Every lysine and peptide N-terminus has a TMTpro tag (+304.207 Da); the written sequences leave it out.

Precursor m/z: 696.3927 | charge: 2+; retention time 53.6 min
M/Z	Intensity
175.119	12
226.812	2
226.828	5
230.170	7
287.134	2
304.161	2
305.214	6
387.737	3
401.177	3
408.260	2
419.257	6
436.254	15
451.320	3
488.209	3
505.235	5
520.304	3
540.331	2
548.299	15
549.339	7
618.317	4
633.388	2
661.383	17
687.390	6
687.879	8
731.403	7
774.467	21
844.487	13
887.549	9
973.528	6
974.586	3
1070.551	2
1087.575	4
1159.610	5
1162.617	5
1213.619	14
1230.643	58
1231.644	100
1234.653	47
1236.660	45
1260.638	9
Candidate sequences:
* NEILLSNER - very high
Modified residues: only the fixed ones
Formula: C53[13C]7H103N15[15N]2O20
Calculated monoisotopic mass: 1390.7741 Da
Mass error: -2.3 ppm
Protein: SigmaB regulation protein RsbU (rsbU, Q6MQB5)
Position in protein: 261-269
Precursor neutral mass: 1390.771 Da
Matched peaks: y1 (175.119), y2-NH3 (287.134), y2 (304.161), intact tag (305.214), y3-NH3 (401.177), b1 (419.257), y4-NH3 (488.209), y4 (505.235), a2 (520.304), b2 (548.299), y5 (618.317), a3 (633.388), b3 (661.383), precursor-H2O^2 (687.390), precursor-NH3^2 (687.879), y6 (731.403), b4 (774.467), y7 (844.487), b5 (887.549), y8 (973.528), b6 (974.586)

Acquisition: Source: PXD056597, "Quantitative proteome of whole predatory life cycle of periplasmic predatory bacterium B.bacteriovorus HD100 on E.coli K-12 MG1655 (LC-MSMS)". Taxonomy: Bdellovibrio bacteriovorus HD100. Experimental condition: strain: HD100 and K-12 MG1655; material: cell pellet; genotype: wild type; medium: Ca/HEPES buffer. The sample was digested using trypsin. Recorded on Orbitrap Fusion Lumos.